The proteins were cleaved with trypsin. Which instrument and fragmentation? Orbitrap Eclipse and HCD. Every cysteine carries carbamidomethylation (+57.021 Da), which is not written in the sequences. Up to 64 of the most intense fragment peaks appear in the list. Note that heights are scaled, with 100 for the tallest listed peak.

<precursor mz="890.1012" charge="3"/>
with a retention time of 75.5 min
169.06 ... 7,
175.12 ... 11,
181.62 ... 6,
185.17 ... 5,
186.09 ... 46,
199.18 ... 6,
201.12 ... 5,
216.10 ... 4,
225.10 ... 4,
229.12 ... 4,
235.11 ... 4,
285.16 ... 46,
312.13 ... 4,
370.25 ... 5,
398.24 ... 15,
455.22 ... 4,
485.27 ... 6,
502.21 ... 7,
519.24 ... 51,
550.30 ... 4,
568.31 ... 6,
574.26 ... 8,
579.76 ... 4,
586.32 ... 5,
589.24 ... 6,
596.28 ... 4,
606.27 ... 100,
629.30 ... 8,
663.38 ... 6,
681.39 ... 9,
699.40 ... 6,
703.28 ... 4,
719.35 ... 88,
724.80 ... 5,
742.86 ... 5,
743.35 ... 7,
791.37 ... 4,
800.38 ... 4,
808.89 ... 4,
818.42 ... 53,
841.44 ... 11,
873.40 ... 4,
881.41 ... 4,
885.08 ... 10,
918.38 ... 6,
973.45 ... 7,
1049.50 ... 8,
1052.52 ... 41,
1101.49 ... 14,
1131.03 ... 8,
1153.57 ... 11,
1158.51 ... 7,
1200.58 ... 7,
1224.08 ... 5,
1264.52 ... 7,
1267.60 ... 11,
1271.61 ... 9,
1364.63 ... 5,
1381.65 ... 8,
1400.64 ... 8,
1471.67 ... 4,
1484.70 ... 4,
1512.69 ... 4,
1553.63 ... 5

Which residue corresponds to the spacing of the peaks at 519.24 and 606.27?
With a residue mass of 87.03, serine (S) matches the gap of 87.03.

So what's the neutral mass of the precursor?
Taking the proton mass 1.00728 off the m/z and then multiplying by 3 gives 2667.282 Da.

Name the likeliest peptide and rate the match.
GQVLSTINTNQMNNTYAVISPCSR (very high, 99%)

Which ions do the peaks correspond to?
* 169.06 = b2-NH3
* 175.12 = y1
* 186.09 = b2
* 201.12 = internal-LS
* 216.10 = internal-NT
* 235.11 = internal-YA
* 285.16 = b3
* 370.25 = a4
* 398.24 = b4
* 485.27 = b5
* 502.21 = y4-NH3
* 519.24 = y4
* 568.31 = b6-H2O
* 586.32 = b6
* 589.24 = y5-NH3
* 606.27 = y5
* 681.39 = b7-H2O
* 699.40 = b7
* 719.35 = y6
* 818.42 = y7
* 1052.52 = y9
* 1153.57 = y10
* 1267.60 = y11
* 1364.63 = y12-NH3
* 1381.65 = y12
* 1512.69 = y13
Another precursor seems to contribute: HSSVYPTQEELEAVQNMVSHTER (3+), giving b2 225.10, b3 312.13, b5 574.26, y5 629.30, y8 973.45, b10 1158.51, y10 1200.58, b13 1471.67